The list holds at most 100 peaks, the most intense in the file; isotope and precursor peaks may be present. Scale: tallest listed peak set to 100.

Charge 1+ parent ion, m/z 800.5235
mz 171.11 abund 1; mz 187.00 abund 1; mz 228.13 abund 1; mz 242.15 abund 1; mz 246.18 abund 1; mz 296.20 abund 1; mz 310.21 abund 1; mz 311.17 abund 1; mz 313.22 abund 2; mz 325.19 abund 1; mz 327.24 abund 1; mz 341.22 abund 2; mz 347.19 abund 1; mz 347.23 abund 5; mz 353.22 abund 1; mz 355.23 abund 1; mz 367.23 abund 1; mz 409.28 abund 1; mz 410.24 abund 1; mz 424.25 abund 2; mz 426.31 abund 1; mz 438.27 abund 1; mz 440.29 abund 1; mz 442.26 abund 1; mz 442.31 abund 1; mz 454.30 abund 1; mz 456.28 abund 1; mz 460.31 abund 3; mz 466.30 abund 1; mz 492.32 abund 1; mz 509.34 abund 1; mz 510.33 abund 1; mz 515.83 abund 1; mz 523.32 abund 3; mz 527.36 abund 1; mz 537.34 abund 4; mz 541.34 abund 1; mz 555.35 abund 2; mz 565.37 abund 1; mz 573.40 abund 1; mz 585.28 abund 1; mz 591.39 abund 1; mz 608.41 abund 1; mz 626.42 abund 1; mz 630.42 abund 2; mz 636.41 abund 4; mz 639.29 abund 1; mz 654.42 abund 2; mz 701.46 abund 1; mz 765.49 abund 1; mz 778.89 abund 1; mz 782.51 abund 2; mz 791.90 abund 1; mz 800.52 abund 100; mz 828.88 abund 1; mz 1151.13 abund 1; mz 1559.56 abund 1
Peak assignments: precursor 800.52; y3 347.23; b7-H2O 636.41; b6-H2O 537.34; y4 460.31; precursor-H2O 782.51; b4 341.22; b6 555.35; b7 654.42; a4 313.22; y6 630.42; internal-AGIL 355.23; b3 228.13; b5 454.30; a7 626.42; y2 246.18; a5 426.31; a6 527.36; internal-AGI 242.15; b2 171.11; y7 701.46; y5 573.40
Possible sequences:
1. VAGILTVK (prob. 99%)
Molecular formula: C37H69N9O10; Theoretical neutral mass: 799.5167 Da; Mass error: -0.6 ppm; Share of listed intensity explained: 90%; Bonds covered: 7 of 7; Taxon: Nematostella vectensis; Neutral mass: 799.516 Da; Order taken from the database: none

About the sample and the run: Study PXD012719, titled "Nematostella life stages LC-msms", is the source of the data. The sample is from Nematostella vectensis. Enzyme: trypsin. These spectra were measured on Q Exactive. Fragment m/z values are singly charged equivalents where a charge could be assigned, and as recorded otherwise.